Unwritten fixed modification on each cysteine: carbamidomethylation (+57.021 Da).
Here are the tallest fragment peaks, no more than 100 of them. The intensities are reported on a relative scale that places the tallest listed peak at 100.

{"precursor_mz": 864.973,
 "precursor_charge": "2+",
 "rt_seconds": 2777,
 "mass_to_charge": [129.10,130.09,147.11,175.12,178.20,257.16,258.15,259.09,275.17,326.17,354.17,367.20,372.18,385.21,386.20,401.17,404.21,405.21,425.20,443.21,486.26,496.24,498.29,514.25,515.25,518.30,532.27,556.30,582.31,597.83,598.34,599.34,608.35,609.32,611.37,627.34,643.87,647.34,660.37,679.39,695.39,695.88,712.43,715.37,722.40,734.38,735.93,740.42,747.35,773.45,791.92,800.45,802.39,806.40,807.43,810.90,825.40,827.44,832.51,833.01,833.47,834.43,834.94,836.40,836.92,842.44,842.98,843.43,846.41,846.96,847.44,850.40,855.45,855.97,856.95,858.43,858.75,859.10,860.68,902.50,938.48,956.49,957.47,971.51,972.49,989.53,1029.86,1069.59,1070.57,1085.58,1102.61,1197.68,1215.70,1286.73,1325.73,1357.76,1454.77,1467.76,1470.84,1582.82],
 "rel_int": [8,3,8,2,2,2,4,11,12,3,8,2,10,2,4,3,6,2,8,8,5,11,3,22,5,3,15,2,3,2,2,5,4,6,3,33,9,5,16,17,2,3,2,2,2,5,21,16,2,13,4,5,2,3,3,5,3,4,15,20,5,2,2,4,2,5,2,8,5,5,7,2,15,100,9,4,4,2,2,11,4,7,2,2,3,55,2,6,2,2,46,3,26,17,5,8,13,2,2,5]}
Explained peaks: 147.11 -> y1 +K, 275.17 -> y2 +Q, 404.21 -> y3 +E, 532.27 -> y4 +Q, 660.37 -> y5 +K, 773.45 -> y6 +L, 902.50 -> y7 +E, 989.53 -> y8 +S, 1102.61 -> y9 +I, 1215.70 -> y10 +L, 608.35 -> y10 2+, 1286.73 -> y11 +A, 643.87 -> y11 2+, 1357.76 -> y12 +A, 679.39 -> y12 2+, 1470.84 -> y13 +L, 735.93 -> y13 2+, 800.45 -> y14 2+ +E, 259.09 -> b2 +EE, 372.18 -> b3 +L, 443.21 -> b4 +A, 514.25 -> b5 +A, 627.34 -> b6 +L, 740.42 -> b7 +I, 956.49 -> b9 +SE, 1069.59 -> b10 +L, 1197.68 -> b11 +K, 599.34 -> b11 2+, 1325.73 -> b12 +Q, 1454.77 -> b13 +E, 1582.82 -> b14 +Q, 791.92 -> b14 2+, 129.10 -> y1-H2O, 130.09 -> y1-NH3, 257.16 -> y2-H2O, 258.15 -> y2-NH3, 386.20 -> y3-H2O, 515.25 -> y4-NH3, 972.49 -> y8-NH3, 1085.58 -> y9-NH3, 354.17 -> b3-H2O, 425.20 -> b4-H2O, 496.24 -> b5-H2O, 609.32 -> b6-H2O, 722.40 -> b7-H2O, 938.48 -> b9-H2O, 486.26 -> a5, 712.43 -> a7, 855.97 -> precursor-H2O 2+, 385.21 -> int. ELAA
Interpretation: EELAALISELKQEQK
Reliability: 99%
Modifications: none; Elemental formula: C75H129N19O27; Bond coverage: 14 of 14; Observed mass: 1727.931 Da

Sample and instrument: Recorded for this sample: run type: standard. Fragmentation | HCD. Sample: chemically synthesised peptides.